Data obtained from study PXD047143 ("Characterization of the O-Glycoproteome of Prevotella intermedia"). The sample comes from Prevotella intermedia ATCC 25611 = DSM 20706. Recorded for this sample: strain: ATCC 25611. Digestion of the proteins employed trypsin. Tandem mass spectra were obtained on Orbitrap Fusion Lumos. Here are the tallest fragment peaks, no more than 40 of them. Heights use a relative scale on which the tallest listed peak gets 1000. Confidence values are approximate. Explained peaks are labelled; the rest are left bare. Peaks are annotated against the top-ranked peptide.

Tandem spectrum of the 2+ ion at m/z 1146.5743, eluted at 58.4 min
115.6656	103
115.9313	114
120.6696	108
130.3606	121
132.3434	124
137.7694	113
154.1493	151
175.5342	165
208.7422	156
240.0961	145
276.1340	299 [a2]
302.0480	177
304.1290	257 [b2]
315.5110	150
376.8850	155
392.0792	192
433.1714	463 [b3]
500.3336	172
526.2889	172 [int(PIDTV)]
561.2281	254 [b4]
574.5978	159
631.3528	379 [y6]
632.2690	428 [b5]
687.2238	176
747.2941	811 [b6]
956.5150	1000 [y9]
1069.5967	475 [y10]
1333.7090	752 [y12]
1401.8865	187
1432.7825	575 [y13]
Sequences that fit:
- (+26.02)-NYEQADIVTYLPIDTVANAR: 0.90
Mods: an acetaldehyde adduct on the N-terminus
Mass error: -4.1 ppm
Cleavages seen: 10 of 19
Neutral mass: 2291.134 Da
Residues the ladder does not order: N1-Y2, T9-Y10, P12-D14, T15-R20